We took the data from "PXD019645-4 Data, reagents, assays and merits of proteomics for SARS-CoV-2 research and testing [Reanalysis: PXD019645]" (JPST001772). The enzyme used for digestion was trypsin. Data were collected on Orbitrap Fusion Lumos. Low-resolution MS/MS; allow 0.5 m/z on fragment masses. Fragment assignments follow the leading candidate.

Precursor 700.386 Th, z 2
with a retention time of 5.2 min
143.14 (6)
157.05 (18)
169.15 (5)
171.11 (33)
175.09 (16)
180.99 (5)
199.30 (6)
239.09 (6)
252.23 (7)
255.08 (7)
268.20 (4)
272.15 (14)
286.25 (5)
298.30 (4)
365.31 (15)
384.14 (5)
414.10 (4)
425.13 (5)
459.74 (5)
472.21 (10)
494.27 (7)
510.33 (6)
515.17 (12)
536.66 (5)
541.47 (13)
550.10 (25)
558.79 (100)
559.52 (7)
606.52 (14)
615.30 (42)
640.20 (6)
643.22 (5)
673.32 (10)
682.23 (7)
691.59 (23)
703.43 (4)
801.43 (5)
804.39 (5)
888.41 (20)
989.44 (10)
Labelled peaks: y1 +R (175.09), y2 +P (272.15), y4 +SR (515.17), y6 +TS (703.43), y7 +T (804.39), y8(2+) +N (459.74), y9(2+) +T (510.33), y10(2+) +P (558.79), y11(2+) +L (615.30), b2 +VA (171.11), y1-18 (157.05), y2-17 (255.08), y11-18(2+) (606.52), a2 (143.14), precursor-18(2+) (691.59)
Peptide matches:
1. VALPTNTTSSRPR | 99%
Mods: none | Formula: C58H102N20O20 | Bond coverage: 9 of 12 | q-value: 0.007 | Order not fixed by the main ion series: V1-A2, T8-S9, S10-R11